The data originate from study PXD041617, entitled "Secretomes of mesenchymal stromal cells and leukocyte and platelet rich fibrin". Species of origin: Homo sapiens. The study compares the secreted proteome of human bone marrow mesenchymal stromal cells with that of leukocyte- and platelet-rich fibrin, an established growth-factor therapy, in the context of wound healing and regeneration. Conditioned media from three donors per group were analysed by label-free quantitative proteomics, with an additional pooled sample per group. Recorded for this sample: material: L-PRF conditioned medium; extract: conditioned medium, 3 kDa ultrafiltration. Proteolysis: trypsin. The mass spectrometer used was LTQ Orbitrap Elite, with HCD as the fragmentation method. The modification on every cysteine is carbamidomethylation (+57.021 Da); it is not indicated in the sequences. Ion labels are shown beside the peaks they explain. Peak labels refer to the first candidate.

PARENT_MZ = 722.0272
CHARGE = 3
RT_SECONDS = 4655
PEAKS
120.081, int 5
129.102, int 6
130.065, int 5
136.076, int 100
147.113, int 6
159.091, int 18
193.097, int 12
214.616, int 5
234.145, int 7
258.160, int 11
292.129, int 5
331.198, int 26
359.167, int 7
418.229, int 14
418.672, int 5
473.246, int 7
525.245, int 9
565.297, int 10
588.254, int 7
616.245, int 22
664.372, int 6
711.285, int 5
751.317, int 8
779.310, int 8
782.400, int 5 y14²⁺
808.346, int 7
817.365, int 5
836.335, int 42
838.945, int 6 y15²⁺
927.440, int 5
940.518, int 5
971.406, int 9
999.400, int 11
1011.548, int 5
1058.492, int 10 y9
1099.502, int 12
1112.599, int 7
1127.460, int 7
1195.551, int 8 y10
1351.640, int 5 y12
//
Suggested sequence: AGNNMLLVGVHGPRTPCEEI
Certainty: 90%
Mods: only the fixed ones | Share of listed intensity explained: 7% | Backbone bonds with an ion: 5 of 19 | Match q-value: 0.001 | Protein's organism: Homo sapiens | Neutral mass: 2163.060 Da | Order taken from the database: A1-M5, L7-V8, G9-V10, G12-I20